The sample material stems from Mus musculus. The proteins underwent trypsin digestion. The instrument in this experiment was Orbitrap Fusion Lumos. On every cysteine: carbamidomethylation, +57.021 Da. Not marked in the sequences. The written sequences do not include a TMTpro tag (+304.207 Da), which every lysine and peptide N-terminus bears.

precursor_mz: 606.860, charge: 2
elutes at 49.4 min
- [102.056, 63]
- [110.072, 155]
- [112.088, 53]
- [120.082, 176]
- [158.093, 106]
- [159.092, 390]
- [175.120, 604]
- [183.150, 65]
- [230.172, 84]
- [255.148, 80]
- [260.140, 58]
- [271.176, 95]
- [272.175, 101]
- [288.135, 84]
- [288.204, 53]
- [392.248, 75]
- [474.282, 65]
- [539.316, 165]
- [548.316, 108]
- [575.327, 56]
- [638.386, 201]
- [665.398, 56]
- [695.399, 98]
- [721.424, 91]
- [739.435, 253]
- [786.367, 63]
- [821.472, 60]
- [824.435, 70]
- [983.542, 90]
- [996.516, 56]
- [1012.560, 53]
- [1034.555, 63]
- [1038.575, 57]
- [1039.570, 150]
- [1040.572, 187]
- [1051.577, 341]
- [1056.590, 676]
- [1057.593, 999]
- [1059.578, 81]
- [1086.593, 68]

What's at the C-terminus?
R (arginine).

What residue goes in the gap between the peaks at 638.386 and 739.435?
The residue mass of threonine (T) is 101.048, which matches the gap of 101.049.

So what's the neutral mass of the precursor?
Evaluating 2 × (m/z − 1.00728) gives 1211.705 Da.

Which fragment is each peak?
immonium R-NH3 112.09; immonium F 120.08; y1-NH3 158.09; immonium W 159.09; y1 175.12; y2-NH3 271.18; y2 288.20; b1 392.25; y3 474.28; b2 539.32; y4 575.33; b3 638.39; b4-H2O 721.42; b4 739.44; y6 821.47

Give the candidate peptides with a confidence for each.
* SFVTWLR (confident, 99%)

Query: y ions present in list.
y1, y2, y3, y4 and y6.

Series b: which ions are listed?
b1, b2, b3 and b4.

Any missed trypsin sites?
Missed sites: 0.

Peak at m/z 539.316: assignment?
Identity of m/z 539.316: b2 - the first 2 residues (SF), charge 1+.